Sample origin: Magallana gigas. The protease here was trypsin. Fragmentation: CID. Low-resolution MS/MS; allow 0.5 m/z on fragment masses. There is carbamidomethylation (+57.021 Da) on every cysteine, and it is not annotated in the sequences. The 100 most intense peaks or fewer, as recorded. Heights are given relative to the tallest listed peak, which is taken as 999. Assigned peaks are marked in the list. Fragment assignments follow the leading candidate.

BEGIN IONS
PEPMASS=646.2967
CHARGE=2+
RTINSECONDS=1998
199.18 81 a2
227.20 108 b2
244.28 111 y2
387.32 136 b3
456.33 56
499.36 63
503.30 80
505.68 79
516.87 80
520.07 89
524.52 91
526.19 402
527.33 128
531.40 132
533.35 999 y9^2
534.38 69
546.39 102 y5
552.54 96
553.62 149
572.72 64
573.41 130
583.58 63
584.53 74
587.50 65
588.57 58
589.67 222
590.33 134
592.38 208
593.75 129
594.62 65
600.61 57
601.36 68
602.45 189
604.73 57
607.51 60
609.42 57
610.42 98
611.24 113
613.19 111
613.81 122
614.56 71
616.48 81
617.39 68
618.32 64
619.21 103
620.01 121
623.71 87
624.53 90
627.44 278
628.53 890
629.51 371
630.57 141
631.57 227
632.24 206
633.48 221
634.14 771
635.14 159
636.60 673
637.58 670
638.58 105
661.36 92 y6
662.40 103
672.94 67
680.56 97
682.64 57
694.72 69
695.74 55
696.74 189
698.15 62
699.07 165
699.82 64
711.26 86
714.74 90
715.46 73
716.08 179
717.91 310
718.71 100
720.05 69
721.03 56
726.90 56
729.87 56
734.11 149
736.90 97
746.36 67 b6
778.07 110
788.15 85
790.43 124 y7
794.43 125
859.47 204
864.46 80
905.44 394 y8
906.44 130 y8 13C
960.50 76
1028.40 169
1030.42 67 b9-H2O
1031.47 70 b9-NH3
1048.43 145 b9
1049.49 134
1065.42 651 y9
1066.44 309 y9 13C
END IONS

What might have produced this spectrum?
ILCDEDNSTPK
Probability correct: 99%